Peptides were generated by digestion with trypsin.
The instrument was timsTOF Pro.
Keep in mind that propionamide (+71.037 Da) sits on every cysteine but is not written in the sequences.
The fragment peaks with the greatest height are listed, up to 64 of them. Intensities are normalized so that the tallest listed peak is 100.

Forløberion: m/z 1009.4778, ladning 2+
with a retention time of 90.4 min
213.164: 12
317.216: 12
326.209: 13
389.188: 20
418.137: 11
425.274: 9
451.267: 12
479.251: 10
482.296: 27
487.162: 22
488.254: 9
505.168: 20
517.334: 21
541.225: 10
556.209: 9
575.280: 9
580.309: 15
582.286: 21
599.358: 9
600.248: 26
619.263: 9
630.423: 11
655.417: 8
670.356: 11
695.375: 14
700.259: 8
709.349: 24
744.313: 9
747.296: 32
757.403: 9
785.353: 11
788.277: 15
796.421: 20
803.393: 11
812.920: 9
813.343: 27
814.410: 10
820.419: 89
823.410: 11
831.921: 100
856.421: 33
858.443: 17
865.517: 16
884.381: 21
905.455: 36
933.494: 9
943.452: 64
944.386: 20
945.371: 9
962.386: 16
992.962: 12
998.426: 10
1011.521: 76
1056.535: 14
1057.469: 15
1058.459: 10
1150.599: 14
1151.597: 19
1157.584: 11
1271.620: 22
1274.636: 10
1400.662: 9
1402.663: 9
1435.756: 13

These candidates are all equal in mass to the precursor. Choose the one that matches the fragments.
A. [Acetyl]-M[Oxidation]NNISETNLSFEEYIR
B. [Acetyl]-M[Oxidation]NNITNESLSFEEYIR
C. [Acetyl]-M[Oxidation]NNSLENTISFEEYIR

[Acetyl]-M[Oxidation]NNSLENTISFEEYIR, option C.

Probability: 0.90
Annotated peaks:
b3	418.137
y3	451.267
b4-H2O	487.162
b4	505.168
y4	580.309
b5-H2O	600.248
y5	709.349
b6	747.296
y6	856.421
y7	943.452
b8-H2O	944.386
b8-NH3	945.371
b8	962.386
y8	1056.535
b9-H2O	1057.469
b9-NH3	1058.459
y9	1157.584
y10	1271.620
y11	1400.662